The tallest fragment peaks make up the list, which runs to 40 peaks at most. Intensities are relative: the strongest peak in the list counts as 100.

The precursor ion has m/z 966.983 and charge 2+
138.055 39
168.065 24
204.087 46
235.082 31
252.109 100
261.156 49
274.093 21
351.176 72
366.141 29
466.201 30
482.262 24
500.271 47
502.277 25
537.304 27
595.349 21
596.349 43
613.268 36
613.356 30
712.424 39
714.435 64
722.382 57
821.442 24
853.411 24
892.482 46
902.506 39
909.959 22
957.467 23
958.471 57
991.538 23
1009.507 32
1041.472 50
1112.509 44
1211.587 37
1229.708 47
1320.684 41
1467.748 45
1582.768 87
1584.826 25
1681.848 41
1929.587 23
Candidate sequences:
- NHVDFSQNVAVANYINK	99%
Elemental formula: C85H129N25O27; Calculated monoisotopic mass: 1931.9490 Da; Cleavages seen: 11 of 16; Measured neutral mass: 1931.951 Da; Residues whose order the peaks leave open: S6-N8, A12-N13, Y14-I15, N16-K17
Annotation:
138.055 39 ?
168.065 24 ?
204.087 46 ?
235.082 31 b2-17
252.109 100 b2
261.156 49 y2
274.093 21 ?
351.176 72 b3
366.141 29 ?
466.201 30 b4
482.262 24 ?
500.271 47 ?
502.277 25 ?
537.304 27 y4
595.349 21 ?
596.349 43 ?
613.268 36 b5
613.356 30 ?
712.424 39 ?
714.435 64 ?
722.382 57 y6
821.442 24 y7
853.411 24 ?
892.482 46 y8
902.506 39 ?
909.959 22 y16^2+
957.467 23 ?
958.471 57 precursor-17^2+
991.538 23 y9
1009.507 32 ?
1041.472 50 b9
1112.509 44 b10
1211.587 37 b11
1229.708 47 ?
1320.684 41 y12
1467.748 45 y13
1582.768 87 y14
1584.826 25 ?
1681.848 41 y15
1929.587 23 ?

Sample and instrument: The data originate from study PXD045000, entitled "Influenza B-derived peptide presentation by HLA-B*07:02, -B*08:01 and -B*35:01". The sample was sourced from Homo sapiens. The sample: strain: C1R.B*07:02; material: B-lymphoblastoid cells; genotype: transfected with HLA-B*07:02; treatment: uninfected; extract: HLA class I peptides immunopurified with W6/32 antibody; fraction: pool 8. These are peptides measured without any protease digest. Source instrument: Q Exactive.